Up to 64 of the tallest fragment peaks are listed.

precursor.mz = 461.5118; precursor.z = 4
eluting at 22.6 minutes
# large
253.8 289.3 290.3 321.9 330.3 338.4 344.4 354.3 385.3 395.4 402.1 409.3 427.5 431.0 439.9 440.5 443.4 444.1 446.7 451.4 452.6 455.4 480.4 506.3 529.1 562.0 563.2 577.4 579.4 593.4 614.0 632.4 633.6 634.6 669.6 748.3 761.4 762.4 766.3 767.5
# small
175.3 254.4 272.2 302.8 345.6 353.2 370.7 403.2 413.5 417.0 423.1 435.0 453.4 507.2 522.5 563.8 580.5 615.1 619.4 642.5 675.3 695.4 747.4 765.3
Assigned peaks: [(175.3, "y1"), (409.3, "y3"), (506.3, "y4"), (253.8, "y4^2+"), (289.3, "y5^2+"), (480.4, "b6^2+"), (529.1, "b7^2+"), (669.6, "b10^2+"), (577.4, "y5 or b8^2+")]
Assignment: [TMTpro]-GRPSQEPPLAPPHR (confidence 0.99)
Monoisotopic mass: 1842.0185 Da | Mass error: -0.2 ppm | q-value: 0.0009 | Protein: Lysine-specific demethylase 9 (RSBN1, Q5VWQ0) | Location: 101-114 | Observed mass: 1842.018 Da | Residues the ladder does not order: G1-E6, P8-L9, P12-H13

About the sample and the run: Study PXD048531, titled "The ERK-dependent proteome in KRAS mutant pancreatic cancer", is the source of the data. Derived from Homo sapiens. The sample: material: cultured cells; health: pancreatic ductal adenocarcinoma (KRAS mutant); extract: total peptides (global proteome); multiplexed conditions: SCH772984 1 uM vs vehicle (DMSO), 1 h and 24 h; fraction: 16. Proteolytic enzyme: trypsin. Note that the data were acquired on Orbitrap Fusion Lumos with CID fragmentation. MS2 resolution: low (0.5 m/z tolerance).